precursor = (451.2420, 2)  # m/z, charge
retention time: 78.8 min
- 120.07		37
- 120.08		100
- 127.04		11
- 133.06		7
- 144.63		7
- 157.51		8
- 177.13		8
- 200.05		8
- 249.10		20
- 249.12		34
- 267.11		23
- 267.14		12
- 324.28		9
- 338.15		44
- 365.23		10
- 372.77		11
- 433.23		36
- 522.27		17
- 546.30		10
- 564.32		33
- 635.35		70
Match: EHALLAFT
Estimated confidence: 99%
Runners-up: none
Molecular formula: C42H64N10O12
Matched intensity: 82%
Cleavages seen: 5 of 7
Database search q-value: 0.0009
Neutral mass: 900.469 Da
Specificity: one end was not made by the enzyme
Order taken from the database: E1-H2
Interpreted peaks:
y1: 120.07
y2: 267.14
b2: 267.11
b3: 338.15
b5: 564.32
b6: 635.35
y2-H2O: 249.12
b2-H2O: 249.10
b4-H2O: 433.23
b5-H2O: 546.30
imm(F): 120.08

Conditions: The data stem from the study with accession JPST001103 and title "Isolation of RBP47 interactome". Species of origin: Arabidopsis thaliana. Sample conditions: material: leaf; extract: anti-GFP immunoprecipitate, on-bead tryptic digest. Digestion: trypsin. Note that the instrument was LTQ Orbitrap.